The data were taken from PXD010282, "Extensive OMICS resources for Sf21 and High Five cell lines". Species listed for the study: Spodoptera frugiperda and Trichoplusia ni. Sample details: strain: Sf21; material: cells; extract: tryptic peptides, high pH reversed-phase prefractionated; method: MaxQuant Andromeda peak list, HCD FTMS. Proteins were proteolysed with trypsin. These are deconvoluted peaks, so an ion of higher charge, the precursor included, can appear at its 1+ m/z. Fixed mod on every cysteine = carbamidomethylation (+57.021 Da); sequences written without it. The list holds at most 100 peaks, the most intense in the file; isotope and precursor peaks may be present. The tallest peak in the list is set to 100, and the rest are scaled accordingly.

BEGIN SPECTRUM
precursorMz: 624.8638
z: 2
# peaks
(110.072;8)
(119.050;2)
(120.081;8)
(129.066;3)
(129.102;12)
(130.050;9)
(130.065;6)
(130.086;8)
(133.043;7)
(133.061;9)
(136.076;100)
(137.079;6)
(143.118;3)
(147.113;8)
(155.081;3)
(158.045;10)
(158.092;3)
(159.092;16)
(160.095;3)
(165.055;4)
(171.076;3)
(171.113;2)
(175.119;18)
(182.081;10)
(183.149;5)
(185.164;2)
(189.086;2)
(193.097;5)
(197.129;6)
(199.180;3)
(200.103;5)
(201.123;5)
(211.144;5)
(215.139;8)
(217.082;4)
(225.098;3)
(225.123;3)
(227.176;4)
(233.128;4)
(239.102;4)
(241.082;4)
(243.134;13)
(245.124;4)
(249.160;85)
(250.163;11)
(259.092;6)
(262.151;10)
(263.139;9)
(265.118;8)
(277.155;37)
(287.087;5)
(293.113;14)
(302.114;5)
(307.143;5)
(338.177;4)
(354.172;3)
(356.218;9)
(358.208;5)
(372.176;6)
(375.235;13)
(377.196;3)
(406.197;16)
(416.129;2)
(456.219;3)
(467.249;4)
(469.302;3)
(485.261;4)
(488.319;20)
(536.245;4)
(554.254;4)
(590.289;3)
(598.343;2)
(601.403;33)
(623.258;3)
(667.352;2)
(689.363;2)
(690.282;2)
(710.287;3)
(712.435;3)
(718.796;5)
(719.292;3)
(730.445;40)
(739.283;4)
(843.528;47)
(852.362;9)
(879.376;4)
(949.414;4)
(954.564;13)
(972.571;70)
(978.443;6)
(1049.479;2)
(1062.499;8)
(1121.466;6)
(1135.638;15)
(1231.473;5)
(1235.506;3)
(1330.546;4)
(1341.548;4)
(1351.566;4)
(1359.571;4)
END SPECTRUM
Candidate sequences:
* LYELEILLSR (prob. 99%)
Share of listed intensity explained: 66%
Bond coverage: 9 of 9
Observed mass: 1247.713 Da
Residues whose order the peaks leave open: none
Marked peaks:
mz,ion
136.076,imm. Y
137.079,imm. Y iso1
158.092,y_1-NH3
175.119,y_1
199.180,int IL-CO
201.123,int LS
215.139,int EL-CO
225.123,int EL-H2O
227.176,int IL
243.134,int EL
245.124,y_2-NH3
249.160,a_2
250.163,a_2 iso1
262.151,y_2
265.118,int YE-CO
277.155,b_2
293.113,int YE
356.218,int LEI
358.208,y_3-NH3
372.176,int ELE
375.235,y_3
406.197,b_3
469.302,int LEIL
485.261,int ELEI
488.319,y_4
601.403,y_5
712.435,y_6-H2O
730.445,y_6
843.528,y_7
954.564,y_8-H2O
972.571,y_8
1135.638,y_9